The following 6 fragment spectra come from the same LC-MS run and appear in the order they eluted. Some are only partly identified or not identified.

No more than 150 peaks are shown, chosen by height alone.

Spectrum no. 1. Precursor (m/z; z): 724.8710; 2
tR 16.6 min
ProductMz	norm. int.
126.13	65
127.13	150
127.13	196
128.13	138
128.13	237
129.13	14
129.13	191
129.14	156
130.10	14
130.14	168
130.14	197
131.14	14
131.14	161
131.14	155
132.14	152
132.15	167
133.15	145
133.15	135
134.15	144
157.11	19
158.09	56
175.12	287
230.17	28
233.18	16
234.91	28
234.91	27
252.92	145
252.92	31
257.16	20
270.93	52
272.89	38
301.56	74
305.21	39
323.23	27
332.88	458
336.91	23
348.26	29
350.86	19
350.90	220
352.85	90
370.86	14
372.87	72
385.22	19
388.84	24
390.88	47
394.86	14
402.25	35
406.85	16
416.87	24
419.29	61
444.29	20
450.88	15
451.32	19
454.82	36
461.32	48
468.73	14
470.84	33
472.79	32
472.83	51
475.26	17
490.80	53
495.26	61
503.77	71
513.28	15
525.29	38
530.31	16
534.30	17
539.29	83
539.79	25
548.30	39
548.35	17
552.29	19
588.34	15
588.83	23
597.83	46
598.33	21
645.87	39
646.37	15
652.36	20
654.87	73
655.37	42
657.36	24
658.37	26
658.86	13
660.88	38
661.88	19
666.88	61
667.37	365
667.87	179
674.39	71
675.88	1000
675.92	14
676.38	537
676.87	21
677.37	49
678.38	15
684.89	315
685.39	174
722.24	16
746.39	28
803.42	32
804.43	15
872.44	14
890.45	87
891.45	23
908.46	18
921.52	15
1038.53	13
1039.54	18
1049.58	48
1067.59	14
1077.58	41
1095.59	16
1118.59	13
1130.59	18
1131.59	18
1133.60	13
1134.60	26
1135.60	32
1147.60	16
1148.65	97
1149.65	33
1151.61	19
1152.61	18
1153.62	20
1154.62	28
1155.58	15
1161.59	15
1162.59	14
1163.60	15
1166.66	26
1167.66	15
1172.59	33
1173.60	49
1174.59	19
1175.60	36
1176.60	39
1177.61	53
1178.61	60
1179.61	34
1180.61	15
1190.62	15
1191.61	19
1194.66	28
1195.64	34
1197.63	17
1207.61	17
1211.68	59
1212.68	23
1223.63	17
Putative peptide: (+304.21)-RSGS(+79.97)FQGAVR
Estimated confidence: 99%
Modified residues: a TMTpro tag on the N-terminus and phosphorylation on S4
Formula: C52[13C]7H99N18[15N]2O20P
Source protein: Calcium-transporting ATPase (Atp2b3, A2ALL9)
Labelled peaks:
- tag reporter, 126.13
- tag reporter, 127.13
- tag reporter, 127.13
- tag reporter, 128.13
- tag reporter, 128.13
- tag reporter, 129.13
- tag reporter, 129.13
- tag reporter, 129.14
- tag reporter, 130.14
- tag reporter, 130.14
- tag reporter, 131.14
- tag reporter, 131.14
- tag reporter, 131.14
- tag reporter, 132.14
- tag reporter, 132.15
- tag reporter, 133.15
- tag reporter, 133.15
- tag reporter, 134.15
- y1-H2O, 157.11
- y1-NH3, 158.09
- y1, 175.12
- y2-NH3, 257.16
- cleaved tag, 305.21
- y4-NH3, 385.22
- y4, 402.25
- b1, 461.32
- b6-H3PO4++, 475.26
- b7-H3PO4++, 503.77
- y5-NH3, 513.28
- y5, 530.31
- b8-H3PO4++, 539.29
- b8-H3PO4++ 13C, 539.79
- b2, 548.35
- b3-NH3, 588.34
- b9-H3PO4++, 588.83
- b4-H3PO4, 674.39
- precursor-H3PO4++, 675.88
- precursor-H3PO4++ 13C, 676.38
- y6, 677.37
- y6 13C, 678.38
- y7-H3PO4, 746.39
- y8-H3PO4, 803.42
- y8-H3PO4 13C, 804.43
- y9-H3PO4, 890.45
- y9-H3PO4 13C, 891.45
- b8-H3PO4, 1077.58

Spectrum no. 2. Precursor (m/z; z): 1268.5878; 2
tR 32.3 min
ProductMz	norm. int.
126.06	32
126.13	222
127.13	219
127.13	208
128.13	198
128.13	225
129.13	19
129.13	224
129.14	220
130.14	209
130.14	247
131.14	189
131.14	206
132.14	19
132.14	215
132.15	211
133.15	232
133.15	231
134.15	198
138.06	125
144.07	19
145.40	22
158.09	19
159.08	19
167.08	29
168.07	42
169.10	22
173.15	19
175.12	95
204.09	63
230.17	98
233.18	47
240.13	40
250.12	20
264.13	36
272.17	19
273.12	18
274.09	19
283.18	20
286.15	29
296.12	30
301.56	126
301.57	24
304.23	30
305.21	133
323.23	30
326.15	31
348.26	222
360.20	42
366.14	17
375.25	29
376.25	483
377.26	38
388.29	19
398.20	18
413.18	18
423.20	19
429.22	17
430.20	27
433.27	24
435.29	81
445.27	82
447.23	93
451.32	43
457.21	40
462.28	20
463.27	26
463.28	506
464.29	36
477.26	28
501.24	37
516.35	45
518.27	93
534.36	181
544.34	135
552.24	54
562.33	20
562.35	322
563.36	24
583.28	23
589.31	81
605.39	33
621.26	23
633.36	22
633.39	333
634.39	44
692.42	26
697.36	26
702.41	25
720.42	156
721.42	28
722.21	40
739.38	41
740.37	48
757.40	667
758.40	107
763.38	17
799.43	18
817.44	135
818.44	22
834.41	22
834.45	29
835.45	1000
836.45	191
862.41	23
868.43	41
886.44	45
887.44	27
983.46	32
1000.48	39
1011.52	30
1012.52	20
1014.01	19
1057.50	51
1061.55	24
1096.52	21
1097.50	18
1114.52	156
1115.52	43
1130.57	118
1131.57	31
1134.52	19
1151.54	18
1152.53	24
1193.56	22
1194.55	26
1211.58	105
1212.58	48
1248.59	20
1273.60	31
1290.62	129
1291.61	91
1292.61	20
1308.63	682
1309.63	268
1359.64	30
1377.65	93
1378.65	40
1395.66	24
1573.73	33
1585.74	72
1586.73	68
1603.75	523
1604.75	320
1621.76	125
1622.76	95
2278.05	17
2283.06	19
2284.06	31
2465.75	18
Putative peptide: (+304.21)-ASVASDPES(+79.97)PPGGNEPAAASGQR
Estimated confidence: 99%
Modified residues: a TMTpro tag on the N-terminus and phosphorylation on S9
Formula: C95[13C]7H164N29[15N]2O42P
Source protein: mRNA cap guanine-N(7) methyltransferase (Rnmt, Q9D0L8)
Labelled peaks:
- tag reporter, 126.13
- tag reporter, 127.13
- tag reporter, 127.13
- tag reporter, 128.13
- tag reporter, 128.13
- tag reporter, 129.13
- tag reporter, 129.13
- tag reporter, 129.14
- tag reporter, 130.14
- tag reporter, 130.14
- tag reporter, 131.14
- tag reporter, 131.14
- tag reporter, 132.14
- tag reporter, 132.14
- tag reporter, 132.15
- tag reporter, 133.15
- tag reporter, 133.15
- tag reporter, 134.15
- y1-NH3, 158.09
- internal AS, 159.08
- internal PA, 169.10
- y1, 175.12
- internal PAA, 240.13
- internal SGQ, 273.12
- y2-NH3, 286.15
- cleaved tag, 305.21
- internal PGGN, 326.15
- a1, 348.26
- y3, 360.20
- b1, 376.25
- b1 13C, 377.26
- internal PAAAS, 398.20
- internal PPGGN, 423.20
- y4-H2O, 429.22
- y4-NH3, 430.20
- a2, 435.29
- b2-H2O, 445.27
- y4, 447.23
- b2, 463.28
- b2 13C, 464.29
- y5-NH3, 501.24
- y5, 518.27
- a3, 534.36
- b3-H2O, 544.34
- internal PPGGNE, 552.24
- b3, 562.35
- b3 13C, 563.36
- y6, 589.31
- a4, 605.39
- b4, 633.39
- b4 13C, 634.39
- a5, 692.42
- b5-H2O, 702.41
- b5, 720.42
- b5 13C, 721.42
- y8-H2O, 739.38
- y8-NH3, 740.37
- y8, 757.40
- y8 13C, 758.40
- b6-H2O, 817.44
- b6-H2O 13C, 818.44
- b6, 835.45
- b6 13C, 836.45
- y9-H2O, 868.43
- y9, 886.44
- y9 13C, 887.44
- y10-NH3, 983.46
- y10, 1000.48
- y11, 1057.50
- b8, 1061.55
- y12-H2O, 1096.52
- y12-NH3, 1097.50
- y12, 1114.52
- y12 13C, 1115.52
- b9-H3PO4, 1130.57
- b9-H3PO4 13C, 1131.57
- y13-H2O, 1193.56
- y13-NH3, 1194.55
- y13, 1211.58
- y13 13C, 1212.58
- y14-H2O, 1290.62
- y14, 1308.63
- y14 13C, 1309.63
- y15-H3PO4, 1377.65
- y15-H3PO4 13C, 1378.65
- y17-H3PO4, 1603.75
- y17-H3PO4 13C, 1604.75

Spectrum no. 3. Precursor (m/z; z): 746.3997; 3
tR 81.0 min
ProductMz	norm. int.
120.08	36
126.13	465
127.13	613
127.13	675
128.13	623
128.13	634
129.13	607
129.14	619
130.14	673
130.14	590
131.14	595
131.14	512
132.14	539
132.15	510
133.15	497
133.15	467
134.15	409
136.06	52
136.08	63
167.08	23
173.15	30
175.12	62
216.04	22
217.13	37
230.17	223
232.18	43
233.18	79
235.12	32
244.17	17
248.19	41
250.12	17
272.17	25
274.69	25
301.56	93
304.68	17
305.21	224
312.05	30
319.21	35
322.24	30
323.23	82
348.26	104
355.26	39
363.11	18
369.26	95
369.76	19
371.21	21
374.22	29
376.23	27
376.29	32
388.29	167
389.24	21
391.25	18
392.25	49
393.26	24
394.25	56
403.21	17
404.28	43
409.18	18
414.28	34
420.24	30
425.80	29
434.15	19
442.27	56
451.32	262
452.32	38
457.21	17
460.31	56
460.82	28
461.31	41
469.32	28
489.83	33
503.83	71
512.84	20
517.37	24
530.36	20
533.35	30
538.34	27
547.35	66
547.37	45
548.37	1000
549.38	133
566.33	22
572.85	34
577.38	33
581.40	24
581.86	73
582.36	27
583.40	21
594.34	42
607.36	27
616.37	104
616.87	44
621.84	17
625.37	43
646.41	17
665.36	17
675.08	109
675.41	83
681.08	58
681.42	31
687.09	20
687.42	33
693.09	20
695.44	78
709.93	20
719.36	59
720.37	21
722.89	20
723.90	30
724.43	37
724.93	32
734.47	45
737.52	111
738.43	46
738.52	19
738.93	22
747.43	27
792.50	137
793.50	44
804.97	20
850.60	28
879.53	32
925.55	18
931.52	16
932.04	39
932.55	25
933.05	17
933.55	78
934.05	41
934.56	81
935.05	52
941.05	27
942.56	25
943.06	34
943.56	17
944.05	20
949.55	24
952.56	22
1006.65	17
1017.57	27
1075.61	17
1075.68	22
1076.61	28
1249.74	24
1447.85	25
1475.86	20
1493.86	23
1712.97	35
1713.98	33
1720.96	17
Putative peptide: (+304.21)-K(+304.21)IS(+79.97)SSS(+79.97)SPFPK(+304.21)
Estimated confidence: 40%
Lower-ranked matches: (+304.21)-K(+304.21)ISS(+79.97)SS(+79.97)SPFPK(+304.21) (20%); (+304.21)-K(+304.21)IS(+79.97)SSSS(+79.97)PFPK(+304.21) (10%); (+304.21)-K(+304.21)ISSS(+79.97)S(+79.97)SPFPK(+304.21) (10%)
The fragments leave the site open.
Source protein: Protein sprouty homolog 3 (Spry3, Q3UUD2)
Labelled peaks (first sequence):
- imm(F), 120.08
- tag reporter, 126.13
- tag reporter, 127.13
- tag reporter, 127.13
- tag reporter, 128.13
- tag reporter, 128.13
- tag reporter, 129.13
- tag reporter, 129.14
- tag reporter, 130.14
- tag reporter, 130.14
- tag reporter, 131.14
- tag reporter, 131.14
- tag reporter, 132.14
- tag reporter, 132.15
- tag reporter, 133.15
- tag reporter, 133.15
- tag reporter, 134.15
- y2++, 274.69
- cleaved tag, 305.21
- b1++, 369.26
- b1++ 13C, 369.76
- b2++, 425.80
- y1, 451.32
- y1 13C, 452.32
- b3-H3PO4++, 460.31
- b3-H3PO4++ 13C, 460.82
- b4-H3PO4++, 503.83
- y2-H2O, 530.36
- b5-H3PO4++, 547.35
- y2, 548.37
- y2 13C, 549.38
- y3, 695.44
- b8-H3PO4++, 722.89
- b1, 737.52
- b1 13C, 738.52
- y4, 792.50
- y4 13C, 793.50
- b2, 850.60
- y5, 879.53
- b4-H3PO4, 1006.65

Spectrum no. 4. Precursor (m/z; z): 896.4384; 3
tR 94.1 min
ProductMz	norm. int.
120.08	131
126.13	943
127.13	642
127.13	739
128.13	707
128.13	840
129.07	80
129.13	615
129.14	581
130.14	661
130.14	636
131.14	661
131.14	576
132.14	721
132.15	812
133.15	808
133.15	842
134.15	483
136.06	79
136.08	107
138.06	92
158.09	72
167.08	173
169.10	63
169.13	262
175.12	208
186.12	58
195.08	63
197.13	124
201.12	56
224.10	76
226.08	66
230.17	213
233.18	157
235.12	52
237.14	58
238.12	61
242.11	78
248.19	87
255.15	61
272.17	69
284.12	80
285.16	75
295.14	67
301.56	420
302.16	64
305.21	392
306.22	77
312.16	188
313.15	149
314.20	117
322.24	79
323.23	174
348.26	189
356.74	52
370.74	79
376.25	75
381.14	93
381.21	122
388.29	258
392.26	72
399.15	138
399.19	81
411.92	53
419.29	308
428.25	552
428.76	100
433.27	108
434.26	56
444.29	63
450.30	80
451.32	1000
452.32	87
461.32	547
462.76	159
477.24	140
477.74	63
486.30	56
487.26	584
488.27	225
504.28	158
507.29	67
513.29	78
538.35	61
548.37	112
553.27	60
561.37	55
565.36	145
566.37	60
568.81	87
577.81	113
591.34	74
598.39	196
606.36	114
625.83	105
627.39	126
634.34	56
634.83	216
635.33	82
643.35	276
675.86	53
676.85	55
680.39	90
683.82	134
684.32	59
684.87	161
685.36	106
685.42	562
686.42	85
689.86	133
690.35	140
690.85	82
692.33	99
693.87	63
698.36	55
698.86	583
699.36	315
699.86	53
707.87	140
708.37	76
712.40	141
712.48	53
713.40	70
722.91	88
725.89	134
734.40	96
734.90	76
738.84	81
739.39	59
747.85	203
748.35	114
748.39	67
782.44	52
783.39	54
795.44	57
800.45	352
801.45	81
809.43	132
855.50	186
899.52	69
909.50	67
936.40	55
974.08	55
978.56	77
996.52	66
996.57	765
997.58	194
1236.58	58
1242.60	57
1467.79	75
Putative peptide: (+304.21)-RPS(+79.97)LDS(+79.97)TENQVPVDSFK(+304.21)
Estimated confidence: 55%
Lower-ranked matches: (+304.21)-RPS(+79.97)LDST(+79.97)ENQVPVDSFK(+304.21) (40%)
The fragments leave the site open.
Source protein: Proto-oncogene tyrosine-protein kinase receptor Ret (Ret, P35546)
Labelled peaks (first sequence):
- imm(F), 120.08
- tag reporter, 126.13
- tag reporter, 127.13
- tag reporter, 127.13
- tag reporter, 128.13
- tag reporter, 128.13
- tag reporter, 129.13
- tag reporter, 129.14
- tag reporter, 130.14
- tag reporter, 130.14
- tag reporter, 131.14
- tag reporter, 131.14
- tag reporter, 132.14
- tag reporter, 132.15
- tag reporter, 133.15
- tag reporter, 133.15
- tag reporter, 134.15
- cleaved tag, 305.21
- cleaved tag 13C, 306.22
- internal PVD, 312.16
- b3-H3PO4++, 314.20
- b4-H3PO4++, 370.74
- internal PVDS, 399.19
- b5-H3PO4++, 428.25
- b5-H3PO4++ 13C, 428.76
- y1, 451.32
- y1 13C, 452.32
- b1, 461.32
- b5++, 477.24
- b5++ 13C, 477.74
- y2, 598.39
- b3-H3PO4, 627.39
- b9-H3PO4++, 683.82
- b9-H3PO4++ 13C, 684.32
- y3, 685.42
- y3 13C, 686.42
- b10-H3PO4++, 747.85
- b10-H3PO4++ 13C, 748.35
- y4-H2O, 782.44
- y4, 800.45
- y4 13C, 801.45
- b5-H3PO4, 855.50
- y5, 899.52
- y6-H2O, 978.56
- y6, 996.57
- y6 13C, 997.58

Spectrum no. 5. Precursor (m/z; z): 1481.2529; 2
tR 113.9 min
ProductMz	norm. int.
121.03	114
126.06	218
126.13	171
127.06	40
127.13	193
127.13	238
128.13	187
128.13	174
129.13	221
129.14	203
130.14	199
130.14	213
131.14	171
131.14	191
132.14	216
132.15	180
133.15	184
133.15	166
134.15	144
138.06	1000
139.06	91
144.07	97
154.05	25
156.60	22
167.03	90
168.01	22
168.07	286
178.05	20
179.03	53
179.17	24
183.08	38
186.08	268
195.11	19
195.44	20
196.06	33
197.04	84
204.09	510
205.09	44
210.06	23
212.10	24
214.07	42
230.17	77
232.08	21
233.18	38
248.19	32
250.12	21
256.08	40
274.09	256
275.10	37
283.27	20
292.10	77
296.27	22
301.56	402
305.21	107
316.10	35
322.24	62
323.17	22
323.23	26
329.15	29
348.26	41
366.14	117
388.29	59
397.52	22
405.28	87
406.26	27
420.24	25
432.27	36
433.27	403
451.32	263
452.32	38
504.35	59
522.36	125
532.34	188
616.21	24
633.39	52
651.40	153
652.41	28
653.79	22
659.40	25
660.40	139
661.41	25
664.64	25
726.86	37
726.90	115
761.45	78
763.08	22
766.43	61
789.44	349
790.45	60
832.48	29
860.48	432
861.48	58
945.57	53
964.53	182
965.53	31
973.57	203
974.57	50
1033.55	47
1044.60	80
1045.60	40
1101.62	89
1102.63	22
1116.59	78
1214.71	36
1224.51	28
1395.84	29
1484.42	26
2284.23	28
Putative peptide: (+304.21)-QVQEAIAGISSAAQATS(+79.97)PTDEAK(+304.21)
Estimated confidence: 90%
Modified residues: a TMTpro tag on the N-terminus, phosphorylation on S17 and a TMTpro tag on K23
Formula: C110[13C]14H208N29[15N]4O47P
Source protein: Catenin alpha-2 (Ctnna2, Q61301)
Labelled peaks:
- tag reporter, 126.13
- tag reporter, 127.13
- tag reporter, 127.13
- tag reporter, 128.13
- tag reporter, 128.13
- tag reporter, 129.13
- tag reporter, 129.14
- tag reporter, 130.14
- tag reporter, 130.14
- tag reporter, 131.14
- tag reporter, 131.14
- tag reporter, 132.14
- tag reporter, 132.15
- tag reporter, 133.15
- tag reporter, 133.15
- tag reporter, 134.15
- cleaved tag, 305.21
- internal QEA, 329.15
- a1, 405.28
- b1, 433.27
- y1, 451.32
- y1 13C, 452.32
- a2, 504.35
- y2, 522.36
- b2, 532.34
- y3-H2O, 633.39
- y3, 651.40
- y3 13C, 652.41
- b3, 660.40
- b3 13C, 661.41
- a4, 761.45
- y4, 766.43
- b4, 789.44
- b4 13C, 790.45
- a5, 832.48
- b5, 860.48
- b5 13C, 861.48
- a6, 945.57
- y6, 964.53
- y6 13C, 965.53
- b6, 973.57
- b6 13C, 974.57
- y7-H3PO4, 1033.55
- b7, 1044.60
- b7 13C, 1045.60
- b8, 1101.62
- b8 13C, 1102.63
- b9, 1214.71

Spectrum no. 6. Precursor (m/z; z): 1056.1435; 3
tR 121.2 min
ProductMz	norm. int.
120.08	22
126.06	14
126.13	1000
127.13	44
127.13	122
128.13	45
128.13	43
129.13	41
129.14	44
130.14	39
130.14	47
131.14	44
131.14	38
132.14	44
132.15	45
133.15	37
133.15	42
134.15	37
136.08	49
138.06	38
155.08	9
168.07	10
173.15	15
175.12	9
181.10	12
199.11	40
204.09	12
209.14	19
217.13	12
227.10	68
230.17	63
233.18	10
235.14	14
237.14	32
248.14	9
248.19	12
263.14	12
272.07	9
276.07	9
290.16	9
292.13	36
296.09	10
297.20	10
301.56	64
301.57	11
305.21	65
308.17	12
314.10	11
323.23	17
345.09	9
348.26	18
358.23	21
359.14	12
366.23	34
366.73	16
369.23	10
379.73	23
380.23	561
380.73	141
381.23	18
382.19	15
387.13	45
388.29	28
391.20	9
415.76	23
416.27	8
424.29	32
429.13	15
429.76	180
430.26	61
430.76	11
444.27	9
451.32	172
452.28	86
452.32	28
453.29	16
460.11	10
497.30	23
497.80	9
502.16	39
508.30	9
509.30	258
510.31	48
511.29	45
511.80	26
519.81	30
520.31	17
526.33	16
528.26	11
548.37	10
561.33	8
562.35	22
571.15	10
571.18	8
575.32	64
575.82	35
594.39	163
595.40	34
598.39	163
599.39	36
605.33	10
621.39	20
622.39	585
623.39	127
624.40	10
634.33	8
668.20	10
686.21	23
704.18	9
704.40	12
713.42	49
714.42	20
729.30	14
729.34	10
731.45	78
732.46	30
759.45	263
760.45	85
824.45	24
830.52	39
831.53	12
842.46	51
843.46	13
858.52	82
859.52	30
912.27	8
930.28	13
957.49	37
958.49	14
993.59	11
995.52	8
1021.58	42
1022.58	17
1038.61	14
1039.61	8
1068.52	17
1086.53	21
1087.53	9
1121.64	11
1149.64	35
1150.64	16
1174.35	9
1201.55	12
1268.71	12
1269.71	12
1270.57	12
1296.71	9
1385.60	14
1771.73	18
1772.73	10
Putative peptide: [+304.2071]-FGIHVYQFPEC[+58.0055]DS[+79.9663]DEDEDFK[+304.2071]
Estimated confidence: 90%
Labelled peaks:
- imm(F), 120.08
- tag reporter, 126.13
- tag reporter, 127.13
- tag reporter, 127.13
- tag reporter, 128.13
- tag reporter, 128.13
- tag reporter, 129.13
- tag reporter, 129.14
- tag reporter, 130.14
- tag reporter, 130.14
- tag reporter, 131.14
- tag reporter, 131.14
- tag reporter, 132.14
- tag reporter, 132.15
- tag reporter, 133.15
- tag reporter, 133.15
- tag reporter, 134.15
- imm(Y), 136.08
- internal PE-CO, 199.11
- internal HV-CO, 209.14
- internal PE, 227.10
- internal VY-CO, 235.14
- internal HV, 237.14
- internal VY, 263.14
- internal YQ, 292.13
- cleaved tag, 305.21
- internal GIH, 308.17
- b4++, 380.23
- b4++ 13C, 380.73
- b4++ 13C2, 381.23
- internal VYQ, 391.20
- a1, 424.29
- b5++, 429.76
- b5++ 13C, 430.26
- b5++ 13C2, 430.76
- y1, 451.32
- b1, 452.28
- y1 13C, 452.32
- b1 13C, 453.29
- b2, 509.30
- b2 13C, 510.31
- b6++, 511.29
- b6++ 13C, 511.80
- internal HVYQ, 528.26
- b7++, 575.32
- b7++ 13C, 575.82
- a3, 594.39
- a3 13C, 595.40
- y2, 598.39
- y2 13C, 599.39
- b3, 622.39
- b3 13C, 623.39
- b3 13C2, 624.40
- y3, 713.42
- y3 13C, 714.42
- a4, 731.45
- a4 13C, 732.46
- b4, 759.45
- b4 13C, 760.45
- y4-H2O, 824.45
- a5, 830.52
- a5 13C, 831.53
- y4, 842.46
- y4 13C, 843.46
- b5, 858.52
- b5 13C, 859.52
- y5, 957.49
- y5 13C, 958.49
- a6, 993.59
- b6, 1021.58
- b6 13C, 1022.58
- y6-H2O, 1068.52
- y6, 1086.53
- y6 13C, 1087.53
- a7, 1121.64
- b7, 1149.64
- b7 13C, 1150.64
- y7, 1201.55
- a8, 1268.71
- a8 13C, 1269.71
- y8-H3PO4, 1270.57
- b8, 1296.71
- y9-H3PO4, 1385.60

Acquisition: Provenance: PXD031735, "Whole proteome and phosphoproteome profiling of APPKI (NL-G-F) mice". Sample origin: Mus musculus. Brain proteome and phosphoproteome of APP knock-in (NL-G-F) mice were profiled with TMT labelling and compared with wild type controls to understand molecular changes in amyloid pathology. Experimental condition: material: brain. The digesting enzyme was trypsin. Peptides were fragmented with HCD and the spectra were recorded on Q Exactive HF.